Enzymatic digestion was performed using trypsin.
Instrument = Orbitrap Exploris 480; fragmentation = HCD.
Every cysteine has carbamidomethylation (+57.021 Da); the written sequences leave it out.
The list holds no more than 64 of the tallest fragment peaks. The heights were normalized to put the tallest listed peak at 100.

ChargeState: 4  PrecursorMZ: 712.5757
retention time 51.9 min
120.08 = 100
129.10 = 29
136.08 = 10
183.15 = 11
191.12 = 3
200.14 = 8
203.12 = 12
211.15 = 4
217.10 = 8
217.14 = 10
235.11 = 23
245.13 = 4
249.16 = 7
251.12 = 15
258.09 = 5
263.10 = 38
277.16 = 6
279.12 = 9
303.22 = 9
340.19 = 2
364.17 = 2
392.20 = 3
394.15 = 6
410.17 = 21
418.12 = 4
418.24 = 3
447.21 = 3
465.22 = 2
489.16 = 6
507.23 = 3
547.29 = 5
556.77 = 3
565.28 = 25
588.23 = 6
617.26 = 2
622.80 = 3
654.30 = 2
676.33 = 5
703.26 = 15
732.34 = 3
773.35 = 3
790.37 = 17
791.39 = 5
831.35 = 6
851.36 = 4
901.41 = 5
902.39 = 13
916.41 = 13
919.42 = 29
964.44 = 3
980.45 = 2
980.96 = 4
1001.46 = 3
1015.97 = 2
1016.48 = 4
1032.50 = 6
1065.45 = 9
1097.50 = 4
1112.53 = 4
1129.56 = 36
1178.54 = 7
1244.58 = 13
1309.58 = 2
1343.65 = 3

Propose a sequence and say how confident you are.
1. FDFMLYAKPCCAVDPIENEEDRK: 99%

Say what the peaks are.
120.08 is F immonium | 129.10 is y1-H2O | 136.08 is Y immonium | 183.15 is int. PI-CO | 200.14 is int. AK | 211.15 is int. PI | 217.14 is int. ML-CO | 235.11 is a2 | 245.13 is int. ML | 249.16 is int. LY-CO | 251.12 is int. FM-CO | 258.09 is int. PC | 263.10 is b2 | 277.16 is int. LY | 279.12 is int. FM | 303.22 is y2 | 340.19 is int. PIE | 392.20 is int. FML | 394.15 is int. DFM | 410.17 is b3 | 418.12 is int. PCC | 418.24 is y3 | 489.16 is int. PCCA | 507.23 is int. DFML | 547.29 is y4 | 556.77 is y9-NH3++ | 565.28 is y9++ | 588.23 is int. PCCAV | 622.80 is y10++ | 654.30 is b5 | 676.33 is y5 | 703.26 is int. PCCAVD | 773.35 is y6-NH3 | 790.37 is y6 | 851.36 is b14-NH3++ | 901.41 is y7-H2O | 902.39 is y7-NH3 | 916.41 is y15++ | 919.42 is y7 | 980.45 is y16++ | 980.96 is y16++ M+1 | 1015.97 is y17++ | 1016.48 is y17++ M+1 | 1032.50 is y8 | 1097.50 is y18++ | 1112.53 is y9-NH3 | 1129.56 is y9 | 1244.58 is y10 | 1343.65 is y11

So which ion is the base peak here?
The ion F immonium accounts for m/z 120.08: the immonium ion of phenylalanine.

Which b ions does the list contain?
b2, b3 and b5.

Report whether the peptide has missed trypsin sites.
Yes: after R22 (1 in all).

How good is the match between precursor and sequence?
m/z (calc) = 712.5751; error = +0.8 ppm.